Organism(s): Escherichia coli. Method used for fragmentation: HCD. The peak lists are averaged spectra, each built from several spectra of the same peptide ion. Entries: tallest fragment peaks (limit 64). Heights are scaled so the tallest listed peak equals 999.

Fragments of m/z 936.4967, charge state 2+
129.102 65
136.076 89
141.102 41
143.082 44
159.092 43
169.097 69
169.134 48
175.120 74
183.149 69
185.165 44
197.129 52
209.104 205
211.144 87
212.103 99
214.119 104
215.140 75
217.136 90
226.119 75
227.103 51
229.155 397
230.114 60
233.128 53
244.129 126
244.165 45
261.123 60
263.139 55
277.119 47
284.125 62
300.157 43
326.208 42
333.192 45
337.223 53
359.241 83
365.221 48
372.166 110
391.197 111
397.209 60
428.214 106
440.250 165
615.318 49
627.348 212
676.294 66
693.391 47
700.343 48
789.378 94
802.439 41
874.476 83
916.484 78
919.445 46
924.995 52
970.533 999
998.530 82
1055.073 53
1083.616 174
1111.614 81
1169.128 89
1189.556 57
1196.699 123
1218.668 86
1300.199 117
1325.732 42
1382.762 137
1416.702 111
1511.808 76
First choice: AAAFEGELIPASQIDRLA
Estimated confidence: almost certain, 99%
Mods: none
Chemical formula: C83H134N22O27
Monoisotopic mass: 1870.9789 Da
Explained intensity: 32%
Protein: Large ribosomal subunit protein uL10 (rplJ, P0A7J3)
Residues: 110-127
Organism: Escherichia coli
Order taken from the database: P10-A11, S12-D15, R16-A18
Fragment matches: b2 = 143.082, b3 = 214.119, int. GEL = 300.157, y3 = 359.241, b7 = 676.294, b8 = 789.378, y7 = 802.439, y9 = 970.533, y10 = 1083.616, y11 = 1196.699, y12 = 1325.732, y13 = 1382.762, y14 = 1511.808